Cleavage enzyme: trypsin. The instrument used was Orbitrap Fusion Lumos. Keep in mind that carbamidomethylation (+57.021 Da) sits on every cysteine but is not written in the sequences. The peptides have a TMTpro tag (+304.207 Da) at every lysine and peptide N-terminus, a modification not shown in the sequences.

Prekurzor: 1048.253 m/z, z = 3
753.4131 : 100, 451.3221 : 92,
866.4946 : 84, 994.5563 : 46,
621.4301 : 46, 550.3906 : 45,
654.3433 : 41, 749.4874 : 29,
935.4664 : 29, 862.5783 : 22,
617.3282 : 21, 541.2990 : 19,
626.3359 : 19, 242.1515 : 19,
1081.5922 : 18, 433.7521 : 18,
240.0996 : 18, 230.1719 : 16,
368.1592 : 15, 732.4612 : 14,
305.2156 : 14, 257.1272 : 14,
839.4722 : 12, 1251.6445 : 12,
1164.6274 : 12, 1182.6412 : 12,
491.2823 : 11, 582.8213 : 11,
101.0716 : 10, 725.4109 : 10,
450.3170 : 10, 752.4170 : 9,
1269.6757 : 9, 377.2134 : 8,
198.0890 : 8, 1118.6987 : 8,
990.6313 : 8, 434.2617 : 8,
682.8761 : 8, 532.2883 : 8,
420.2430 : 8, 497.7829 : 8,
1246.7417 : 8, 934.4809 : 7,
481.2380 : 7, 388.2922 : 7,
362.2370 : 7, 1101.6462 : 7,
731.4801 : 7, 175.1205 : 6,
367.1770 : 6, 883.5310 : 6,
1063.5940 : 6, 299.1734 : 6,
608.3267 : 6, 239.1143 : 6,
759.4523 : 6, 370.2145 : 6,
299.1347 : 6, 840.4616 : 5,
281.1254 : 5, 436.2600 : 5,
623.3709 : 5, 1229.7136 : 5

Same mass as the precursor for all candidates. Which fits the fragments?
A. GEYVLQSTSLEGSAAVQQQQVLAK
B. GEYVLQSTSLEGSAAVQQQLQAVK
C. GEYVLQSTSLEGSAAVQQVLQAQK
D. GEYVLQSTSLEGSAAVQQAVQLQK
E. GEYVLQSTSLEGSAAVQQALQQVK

Answer B: GEYVLQSTSLEGSAAVQQQLQAVK. Looking at matched b and y ions, we get 14 for A, 17 for B, 13 for C, 13 for D and 14 for E.

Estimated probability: 99%
Matched peaks:
mz,ion
101.0716,Q immonium
242.1515,int. LQ
257.1272,int. QQ
299.1734,int. AVQ
305.2156,whole tag
362.2370,b1
451.3221,y1
491.2823,b2
550.3906,y2
621.4301,y3
654.3433,b3
731.4801,y4-H2O
732.4612,y4-NH3
749.4874,y4
753.4131,b4
862.5783,y5
866.4946,b5
990.6313,y6
994.5563,b6
1063.5940,b7-H2O
1081.5922,b7
1101.6462,y7-NH3
1118.6987,y7
1164.6274,b8-H2O
1182.6412,b8
1229.7136,y8-NH3
1246.7417,y8
1251.6445,b9-H2O
1269.6757,b9